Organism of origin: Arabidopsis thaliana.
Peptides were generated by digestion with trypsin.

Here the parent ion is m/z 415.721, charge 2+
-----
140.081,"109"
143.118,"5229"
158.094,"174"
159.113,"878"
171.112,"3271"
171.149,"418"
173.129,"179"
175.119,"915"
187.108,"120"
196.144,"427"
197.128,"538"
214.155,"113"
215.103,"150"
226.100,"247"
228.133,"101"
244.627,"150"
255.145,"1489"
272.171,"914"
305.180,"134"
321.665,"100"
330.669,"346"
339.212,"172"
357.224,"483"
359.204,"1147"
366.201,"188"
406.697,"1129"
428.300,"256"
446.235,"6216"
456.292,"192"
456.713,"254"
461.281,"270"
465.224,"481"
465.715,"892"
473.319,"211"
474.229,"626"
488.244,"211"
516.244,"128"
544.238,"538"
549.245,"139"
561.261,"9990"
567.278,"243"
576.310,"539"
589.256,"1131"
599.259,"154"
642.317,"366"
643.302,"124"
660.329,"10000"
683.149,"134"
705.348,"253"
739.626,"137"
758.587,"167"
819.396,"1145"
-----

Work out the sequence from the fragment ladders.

The precursor's neutral mass is 829.427 Da, given m/z 415.721 and charge 2+.

y-ion series, C-terminus onward, starting at 19.018 (water plus a proton):
y1 175.119: +156.101 = R
y2 272.171: +97.052 = P
y3 359.204: +87.033 = S
y4 446.235: +87.031 = S
y5 561.261: +115.026 = D
y6 660.329: +99.068 = V
From the end of the y ladder to the whole peptide (MH+): 170.11 = maybe A + V, or G + L/I; order not shown

Partial sequence: <170.11>VDSSPR.

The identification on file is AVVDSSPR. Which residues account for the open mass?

170.11: AV, 170.106 by calculation
Whole peptide: calculated 829.429 Da, measured 829.427.

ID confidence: almost certain, 99%
Identified fragments: y1 175.119 | y2 272.171 | y3 359.204 | y4 446.235 | y5 561.261 | y6 660.329 | y6++ 330.669 | b2 171.112 | y1-NH3 158.094 | y2-NH3 255.145 | y5-NH3 544.238 | y6-H2O 642.317 | y6-NH3 643.302 | y6-H2O++ 321.665 | a2 143.118 | internal VD-CO 187.108 | internal VD 215.103